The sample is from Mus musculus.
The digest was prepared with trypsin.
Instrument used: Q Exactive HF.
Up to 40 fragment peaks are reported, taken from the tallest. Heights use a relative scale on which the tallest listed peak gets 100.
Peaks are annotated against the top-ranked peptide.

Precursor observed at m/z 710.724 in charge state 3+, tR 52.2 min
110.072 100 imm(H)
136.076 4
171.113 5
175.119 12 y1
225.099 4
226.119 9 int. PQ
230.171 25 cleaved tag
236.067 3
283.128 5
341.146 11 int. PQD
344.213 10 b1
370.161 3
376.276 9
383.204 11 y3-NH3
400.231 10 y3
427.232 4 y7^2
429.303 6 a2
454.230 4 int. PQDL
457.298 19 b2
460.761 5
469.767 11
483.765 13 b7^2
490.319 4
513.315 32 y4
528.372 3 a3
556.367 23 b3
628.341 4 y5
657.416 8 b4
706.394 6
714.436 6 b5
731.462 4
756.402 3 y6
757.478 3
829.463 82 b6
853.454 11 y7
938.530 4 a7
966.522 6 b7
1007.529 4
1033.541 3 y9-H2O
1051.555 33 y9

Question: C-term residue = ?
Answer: Arginine, written R.

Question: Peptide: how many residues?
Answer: 17 residues.

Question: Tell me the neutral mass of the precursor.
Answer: Using (m/z − 1.00728) × 3, the mass is 2129.150 Da.

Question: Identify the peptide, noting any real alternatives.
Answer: (tmt)-NLVTGDHIPTPQDLPQR (confidence 99%)